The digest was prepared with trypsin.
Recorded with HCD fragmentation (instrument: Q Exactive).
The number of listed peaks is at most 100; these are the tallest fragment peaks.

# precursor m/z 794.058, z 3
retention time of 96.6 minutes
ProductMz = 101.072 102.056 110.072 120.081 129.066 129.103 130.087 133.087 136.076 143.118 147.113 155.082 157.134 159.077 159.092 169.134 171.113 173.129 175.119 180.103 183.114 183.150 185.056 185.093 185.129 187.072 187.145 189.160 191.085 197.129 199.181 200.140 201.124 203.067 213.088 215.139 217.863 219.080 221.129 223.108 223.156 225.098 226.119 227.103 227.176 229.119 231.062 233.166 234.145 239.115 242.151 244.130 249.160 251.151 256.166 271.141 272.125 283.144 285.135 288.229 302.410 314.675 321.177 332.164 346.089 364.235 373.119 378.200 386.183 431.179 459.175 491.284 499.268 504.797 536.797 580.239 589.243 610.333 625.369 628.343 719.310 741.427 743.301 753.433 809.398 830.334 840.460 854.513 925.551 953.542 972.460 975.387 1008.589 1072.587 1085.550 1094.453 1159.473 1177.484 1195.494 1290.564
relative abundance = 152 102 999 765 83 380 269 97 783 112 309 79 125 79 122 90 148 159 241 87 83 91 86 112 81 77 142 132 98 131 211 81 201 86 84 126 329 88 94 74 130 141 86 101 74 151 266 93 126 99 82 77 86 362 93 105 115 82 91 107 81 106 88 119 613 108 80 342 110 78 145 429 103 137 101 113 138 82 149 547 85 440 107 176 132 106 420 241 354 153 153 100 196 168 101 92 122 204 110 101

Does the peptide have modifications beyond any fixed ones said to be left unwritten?
Yes: oxidation on M12.

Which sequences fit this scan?
DDDLFHSYTTIM[Oxidation]ALIHLGSSK 99%

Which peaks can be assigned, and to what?
ion	m/z
Imm-H	110.07
Imm-F	120.08
y1-H2O	129.10
y1-NH3	130.09
Imm-Y	136.08
int LG-CO	143.12
y1	147.11
int AL-CO	157.13
int LG	171.11
int AL	185.13
int TI-CO	187.15
int M[Oxidation]A-CO	191.09
int TI-H2O	197.13
int LI-CO	199.18
int DL-CO	201.12
a2	203.07
int TI	215.14
int M[Oxidation]A	219.08
int IH-CO	223.16
int HS	225.10
int LI	227.18
int DL	229.12
b2	231.06
y2	234.15
int IH	251.15
int FH	285.14
y6++	314.68
y3	321.18
int IM[Oxidation]A	332.16
b3	346.09
int LIH	364.24
y4	378.20
a4	431.18
b4	459.18
y5	491.28
y10-CH4SO++	504.80
y10++	536.80
b10-H2O++	589.24
y6-H2O	610.33
y6	628.34
b12-H2O++	719.31
y7	741.43
b6	743.30
b7	830.33
y8	854.51
y9	925.55
b8-H2O	975.39
y10-CH4SO	1008.59
y10	1072.59
b9	1094.45
b10-H2O	1177.48
b10	1195.49
b11-H2O	1290.56

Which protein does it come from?
F-box only protein 22 (FBXO22, Q8NEZ5), residues 383 to 403.

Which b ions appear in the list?
b2, b3, b4, b6, b7, b9 and b10.

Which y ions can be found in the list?
y1, y2, y3, y4, y5, y6, y7, y8, y9 and y10.

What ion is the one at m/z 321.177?
That peak, m/z 321.177, is y3: the last 3 residues (SSK), charge 1+.